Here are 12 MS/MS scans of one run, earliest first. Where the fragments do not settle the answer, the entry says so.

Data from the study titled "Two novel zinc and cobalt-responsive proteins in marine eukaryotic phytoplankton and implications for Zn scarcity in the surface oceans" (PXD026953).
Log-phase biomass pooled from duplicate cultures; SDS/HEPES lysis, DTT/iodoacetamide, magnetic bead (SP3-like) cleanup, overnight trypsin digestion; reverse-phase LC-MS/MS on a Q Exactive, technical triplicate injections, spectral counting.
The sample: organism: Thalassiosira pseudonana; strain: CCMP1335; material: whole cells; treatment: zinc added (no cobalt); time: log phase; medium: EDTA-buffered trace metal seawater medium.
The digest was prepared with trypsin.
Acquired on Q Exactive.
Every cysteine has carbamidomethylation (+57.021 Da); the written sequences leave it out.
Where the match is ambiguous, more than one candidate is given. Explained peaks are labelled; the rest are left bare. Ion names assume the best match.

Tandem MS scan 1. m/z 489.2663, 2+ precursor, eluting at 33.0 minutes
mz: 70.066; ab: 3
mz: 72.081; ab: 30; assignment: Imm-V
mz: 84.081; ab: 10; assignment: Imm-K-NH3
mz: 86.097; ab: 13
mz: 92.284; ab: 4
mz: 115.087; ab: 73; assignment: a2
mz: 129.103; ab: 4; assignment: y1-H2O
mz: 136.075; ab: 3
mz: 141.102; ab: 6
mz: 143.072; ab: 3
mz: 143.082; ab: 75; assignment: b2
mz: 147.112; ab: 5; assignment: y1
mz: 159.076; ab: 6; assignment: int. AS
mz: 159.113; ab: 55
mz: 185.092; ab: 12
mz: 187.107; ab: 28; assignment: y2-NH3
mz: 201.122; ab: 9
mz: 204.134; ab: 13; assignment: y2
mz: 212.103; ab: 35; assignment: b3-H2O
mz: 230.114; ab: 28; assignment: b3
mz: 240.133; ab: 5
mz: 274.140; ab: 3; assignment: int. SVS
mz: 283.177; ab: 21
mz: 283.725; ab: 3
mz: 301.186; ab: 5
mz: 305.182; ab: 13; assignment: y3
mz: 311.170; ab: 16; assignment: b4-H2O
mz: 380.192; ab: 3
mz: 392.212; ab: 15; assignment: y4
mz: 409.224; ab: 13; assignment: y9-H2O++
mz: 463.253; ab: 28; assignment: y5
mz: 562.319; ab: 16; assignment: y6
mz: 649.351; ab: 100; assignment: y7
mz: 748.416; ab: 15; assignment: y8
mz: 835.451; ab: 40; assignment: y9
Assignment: AASVSVASTGK (firm, 99%)
Molecular formula: C40H72N12O16 | Intensity explained: 80%

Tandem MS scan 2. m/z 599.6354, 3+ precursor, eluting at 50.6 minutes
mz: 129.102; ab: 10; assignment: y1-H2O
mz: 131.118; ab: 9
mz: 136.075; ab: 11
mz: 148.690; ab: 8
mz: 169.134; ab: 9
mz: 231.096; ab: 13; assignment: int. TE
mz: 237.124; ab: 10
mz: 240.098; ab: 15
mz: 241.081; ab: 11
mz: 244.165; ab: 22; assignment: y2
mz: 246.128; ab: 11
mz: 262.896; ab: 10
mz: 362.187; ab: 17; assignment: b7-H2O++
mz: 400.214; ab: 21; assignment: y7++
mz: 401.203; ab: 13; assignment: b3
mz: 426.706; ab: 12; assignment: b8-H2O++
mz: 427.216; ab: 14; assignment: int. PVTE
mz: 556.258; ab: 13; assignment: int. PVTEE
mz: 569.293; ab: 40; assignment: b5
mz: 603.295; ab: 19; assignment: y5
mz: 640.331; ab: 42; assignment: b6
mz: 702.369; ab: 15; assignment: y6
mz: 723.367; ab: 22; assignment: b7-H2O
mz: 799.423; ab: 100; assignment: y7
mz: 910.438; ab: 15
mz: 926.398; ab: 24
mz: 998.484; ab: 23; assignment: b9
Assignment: KE[Methyl]EPAATEQPVTEEPK (speculative, 15%); or KEE[Methyl]PAATEQPVTEEPK (speculative, 15%); or K[Methyl]EEPAATEQPVTEEPK (speculative, 10%)
Same sequence; the site is what is uncertain.

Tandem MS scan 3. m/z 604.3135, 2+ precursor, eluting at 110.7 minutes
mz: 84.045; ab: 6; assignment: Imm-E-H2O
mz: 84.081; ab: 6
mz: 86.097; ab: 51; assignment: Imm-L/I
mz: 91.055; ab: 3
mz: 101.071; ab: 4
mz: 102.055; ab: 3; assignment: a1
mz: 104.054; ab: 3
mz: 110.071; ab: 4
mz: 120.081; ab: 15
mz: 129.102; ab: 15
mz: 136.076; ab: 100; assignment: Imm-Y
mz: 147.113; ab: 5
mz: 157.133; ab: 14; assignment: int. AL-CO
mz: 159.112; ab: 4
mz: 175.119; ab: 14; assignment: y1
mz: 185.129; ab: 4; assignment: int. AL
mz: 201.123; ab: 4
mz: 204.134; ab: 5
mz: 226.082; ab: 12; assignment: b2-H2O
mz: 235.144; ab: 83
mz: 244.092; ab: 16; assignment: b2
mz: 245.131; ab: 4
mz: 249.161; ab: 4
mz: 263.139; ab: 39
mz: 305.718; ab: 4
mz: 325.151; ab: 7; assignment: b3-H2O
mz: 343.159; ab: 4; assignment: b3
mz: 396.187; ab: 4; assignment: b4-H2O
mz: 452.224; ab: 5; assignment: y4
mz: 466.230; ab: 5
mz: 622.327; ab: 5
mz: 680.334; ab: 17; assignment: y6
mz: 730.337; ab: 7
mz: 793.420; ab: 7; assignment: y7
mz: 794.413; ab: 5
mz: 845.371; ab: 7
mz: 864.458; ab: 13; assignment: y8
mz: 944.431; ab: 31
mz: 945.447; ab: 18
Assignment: ENVALDIGGYR picked at isotope +1 (firm, 99%)
Molecular formula: C52H83N15O18 | Intensity explained: 50%

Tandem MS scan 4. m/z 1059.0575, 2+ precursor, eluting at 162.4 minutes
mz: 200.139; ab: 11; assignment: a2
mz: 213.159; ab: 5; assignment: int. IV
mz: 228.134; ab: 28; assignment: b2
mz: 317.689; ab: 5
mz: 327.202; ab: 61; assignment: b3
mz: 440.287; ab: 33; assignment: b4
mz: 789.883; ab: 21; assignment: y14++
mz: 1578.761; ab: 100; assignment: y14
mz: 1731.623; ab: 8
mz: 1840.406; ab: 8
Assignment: NIVIVPGCQTPTELVSAYR (tentative, 60%)

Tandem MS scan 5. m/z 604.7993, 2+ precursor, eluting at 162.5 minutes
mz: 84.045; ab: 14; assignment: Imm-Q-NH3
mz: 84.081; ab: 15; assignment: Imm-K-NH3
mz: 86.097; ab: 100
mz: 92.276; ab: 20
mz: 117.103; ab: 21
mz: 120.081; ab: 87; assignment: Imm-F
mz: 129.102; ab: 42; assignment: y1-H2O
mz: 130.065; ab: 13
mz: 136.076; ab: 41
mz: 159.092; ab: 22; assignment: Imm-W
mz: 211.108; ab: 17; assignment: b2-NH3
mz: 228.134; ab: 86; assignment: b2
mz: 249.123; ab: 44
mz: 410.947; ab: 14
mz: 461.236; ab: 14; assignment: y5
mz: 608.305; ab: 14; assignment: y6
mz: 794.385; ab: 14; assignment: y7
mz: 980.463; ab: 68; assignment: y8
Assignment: VQWWFGDAAK picked at isotope +1 (good, 90%)
Molecular formula: C59H78N14O14 | Intensity explained: 61%

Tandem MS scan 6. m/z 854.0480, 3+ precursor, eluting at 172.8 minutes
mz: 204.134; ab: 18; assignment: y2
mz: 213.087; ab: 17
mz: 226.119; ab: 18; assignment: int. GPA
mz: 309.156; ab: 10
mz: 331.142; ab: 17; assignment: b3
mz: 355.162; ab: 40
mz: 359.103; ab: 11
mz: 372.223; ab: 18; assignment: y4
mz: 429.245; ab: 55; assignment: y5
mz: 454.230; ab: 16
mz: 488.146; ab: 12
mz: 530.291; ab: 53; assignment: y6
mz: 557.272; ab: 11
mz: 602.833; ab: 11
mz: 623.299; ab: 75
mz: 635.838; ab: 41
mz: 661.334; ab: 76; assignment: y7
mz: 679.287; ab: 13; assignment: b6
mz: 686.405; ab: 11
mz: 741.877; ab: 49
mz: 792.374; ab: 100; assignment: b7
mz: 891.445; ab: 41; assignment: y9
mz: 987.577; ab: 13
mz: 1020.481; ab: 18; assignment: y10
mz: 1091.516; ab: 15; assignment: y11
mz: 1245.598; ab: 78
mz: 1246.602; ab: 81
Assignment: GICSNFLCDTEP[Oxidation]GAEVMMTGPAGK picked at isotope +2 (good, 90%)
Molecular formula: C105H168N28O38S4 | Intensity explained: 48%

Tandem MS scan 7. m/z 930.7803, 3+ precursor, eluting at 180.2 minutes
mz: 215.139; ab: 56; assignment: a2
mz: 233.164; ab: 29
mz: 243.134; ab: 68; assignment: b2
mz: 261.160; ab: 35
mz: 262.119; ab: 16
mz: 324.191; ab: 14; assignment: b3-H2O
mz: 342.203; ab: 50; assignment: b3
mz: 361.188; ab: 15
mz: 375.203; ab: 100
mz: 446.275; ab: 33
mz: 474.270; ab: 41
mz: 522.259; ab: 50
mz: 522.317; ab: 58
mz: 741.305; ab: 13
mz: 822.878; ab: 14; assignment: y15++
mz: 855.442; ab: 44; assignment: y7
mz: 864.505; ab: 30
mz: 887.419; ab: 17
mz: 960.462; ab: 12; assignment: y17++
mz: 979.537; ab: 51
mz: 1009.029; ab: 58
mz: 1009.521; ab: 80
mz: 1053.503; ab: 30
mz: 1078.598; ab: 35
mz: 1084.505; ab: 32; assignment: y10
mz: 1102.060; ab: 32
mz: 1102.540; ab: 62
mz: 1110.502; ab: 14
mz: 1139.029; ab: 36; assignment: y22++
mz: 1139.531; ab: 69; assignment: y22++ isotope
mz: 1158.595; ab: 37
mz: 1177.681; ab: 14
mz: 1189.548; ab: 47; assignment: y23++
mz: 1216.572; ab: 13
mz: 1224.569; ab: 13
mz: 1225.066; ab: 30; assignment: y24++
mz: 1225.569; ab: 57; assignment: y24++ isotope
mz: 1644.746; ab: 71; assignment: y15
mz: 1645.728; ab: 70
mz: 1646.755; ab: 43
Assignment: ELVATGN[Deamidated]GGAFKPGFQMGGDFSVPSYR (tentative, 55%)

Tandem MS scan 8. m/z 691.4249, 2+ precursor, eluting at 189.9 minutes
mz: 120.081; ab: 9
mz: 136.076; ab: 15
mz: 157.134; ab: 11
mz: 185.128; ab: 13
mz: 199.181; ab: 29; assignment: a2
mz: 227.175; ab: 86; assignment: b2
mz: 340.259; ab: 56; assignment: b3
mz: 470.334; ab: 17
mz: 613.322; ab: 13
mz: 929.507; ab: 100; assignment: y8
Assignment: ILLLPSLQEISR (good, 85%)
Molecular formula: C63H112N16O18 | Intensity explained: 78%

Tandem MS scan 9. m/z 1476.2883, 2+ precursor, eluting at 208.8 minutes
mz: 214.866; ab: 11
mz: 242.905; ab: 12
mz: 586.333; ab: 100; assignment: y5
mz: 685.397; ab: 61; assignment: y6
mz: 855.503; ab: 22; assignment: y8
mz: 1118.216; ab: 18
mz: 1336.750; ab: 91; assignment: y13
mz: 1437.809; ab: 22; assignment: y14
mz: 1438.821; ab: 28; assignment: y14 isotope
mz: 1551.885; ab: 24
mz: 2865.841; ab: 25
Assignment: GVGQIICGTVEQGTLTPGDVIGIVPSNLR picked at isotope +1 (tentative, 60%)

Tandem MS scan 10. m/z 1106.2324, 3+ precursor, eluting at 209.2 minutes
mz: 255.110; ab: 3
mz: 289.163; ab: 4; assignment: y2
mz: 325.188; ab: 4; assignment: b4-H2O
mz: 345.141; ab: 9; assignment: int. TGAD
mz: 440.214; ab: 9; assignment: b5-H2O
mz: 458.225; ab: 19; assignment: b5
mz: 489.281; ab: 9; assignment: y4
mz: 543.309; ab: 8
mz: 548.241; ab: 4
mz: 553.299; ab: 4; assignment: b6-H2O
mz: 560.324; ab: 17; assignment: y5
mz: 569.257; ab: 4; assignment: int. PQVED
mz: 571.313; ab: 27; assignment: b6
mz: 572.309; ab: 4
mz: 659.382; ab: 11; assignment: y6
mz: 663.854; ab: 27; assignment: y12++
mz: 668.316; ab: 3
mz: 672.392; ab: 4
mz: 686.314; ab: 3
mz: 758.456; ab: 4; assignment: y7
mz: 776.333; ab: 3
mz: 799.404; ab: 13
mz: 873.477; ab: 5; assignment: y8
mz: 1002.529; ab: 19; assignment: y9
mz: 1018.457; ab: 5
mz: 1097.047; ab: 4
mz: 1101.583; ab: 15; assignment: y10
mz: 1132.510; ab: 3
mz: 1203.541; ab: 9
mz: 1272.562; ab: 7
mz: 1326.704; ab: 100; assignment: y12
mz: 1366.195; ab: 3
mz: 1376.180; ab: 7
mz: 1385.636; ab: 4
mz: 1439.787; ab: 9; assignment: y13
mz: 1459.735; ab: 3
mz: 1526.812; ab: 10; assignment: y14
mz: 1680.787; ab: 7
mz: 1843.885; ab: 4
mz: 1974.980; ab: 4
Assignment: ITGADIPM[Oxidation]PYATDLENASLPQVEDVVATVNR picked at isotope +1 (tentative, 45%); or ITGADIPMP[Oxidation]YATDLENASLPQVEDVVATVNR picked at isotope +1 (tentative, 40%)
Same sequence; the site is what is uncertain.

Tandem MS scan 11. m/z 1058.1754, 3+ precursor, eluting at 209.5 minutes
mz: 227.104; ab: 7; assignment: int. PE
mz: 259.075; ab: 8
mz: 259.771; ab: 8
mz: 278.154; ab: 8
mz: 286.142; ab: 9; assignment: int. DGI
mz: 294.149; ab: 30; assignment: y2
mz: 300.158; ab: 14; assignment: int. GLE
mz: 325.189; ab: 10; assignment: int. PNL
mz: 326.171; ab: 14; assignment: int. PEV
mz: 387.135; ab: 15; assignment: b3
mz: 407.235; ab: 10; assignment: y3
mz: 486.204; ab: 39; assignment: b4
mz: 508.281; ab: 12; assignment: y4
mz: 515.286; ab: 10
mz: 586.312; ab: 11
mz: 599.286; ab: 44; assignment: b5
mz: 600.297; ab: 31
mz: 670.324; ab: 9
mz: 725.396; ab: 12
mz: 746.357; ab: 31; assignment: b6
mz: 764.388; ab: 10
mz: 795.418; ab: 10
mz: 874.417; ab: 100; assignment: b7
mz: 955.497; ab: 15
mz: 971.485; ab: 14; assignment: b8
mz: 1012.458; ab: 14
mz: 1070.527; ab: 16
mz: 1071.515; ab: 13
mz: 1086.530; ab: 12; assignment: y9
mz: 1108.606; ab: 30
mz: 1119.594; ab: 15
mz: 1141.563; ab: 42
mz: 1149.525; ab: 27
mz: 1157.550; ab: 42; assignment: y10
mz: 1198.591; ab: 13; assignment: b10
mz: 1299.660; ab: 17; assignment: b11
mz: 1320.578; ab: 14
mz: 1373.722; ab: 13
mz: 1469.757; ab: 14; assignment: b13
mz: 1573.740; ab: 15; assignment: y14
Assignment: CPEVLFQPNLTGLEMDGIADSTFQTIM[Oxidation]K picked at isotope +1 (firm, 98%)
Molecular formula: C138H219N33O46S3 | Intensity explained: 59%

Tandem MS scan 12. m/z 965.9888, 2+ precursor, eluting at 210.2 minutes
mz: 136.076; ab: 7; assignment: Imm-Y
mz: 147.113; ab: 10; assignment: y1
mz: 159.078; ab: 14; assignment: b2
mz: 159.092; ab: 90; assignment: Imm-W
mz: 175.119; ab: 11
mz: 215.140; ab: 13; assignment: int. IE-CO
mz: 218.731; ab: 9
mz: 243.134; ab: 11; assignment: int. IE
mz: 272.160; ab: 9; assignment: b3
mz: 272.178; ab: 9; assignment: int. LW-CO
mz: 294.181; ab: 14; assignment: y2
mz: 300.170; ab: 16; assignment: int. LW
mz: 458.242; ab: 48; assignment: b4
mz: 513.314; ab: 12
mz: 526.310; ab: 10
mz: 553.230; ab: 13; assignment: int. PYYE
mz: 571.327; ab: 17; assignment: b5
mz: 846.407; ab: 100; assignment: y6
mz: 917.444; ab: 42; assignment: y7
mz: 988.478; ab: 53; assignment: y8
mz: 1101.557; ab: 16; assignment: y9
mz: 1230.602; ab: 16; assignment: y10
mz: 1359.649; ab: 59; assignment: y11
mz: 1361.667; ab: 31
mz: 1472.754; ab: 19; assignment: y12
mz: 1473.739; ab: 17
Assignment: TGLWIEELAAPYYEFK picked at isotope +1 (firm, 99%)
Molecular formula: C94H132N18O26 | Intensity explained: 87%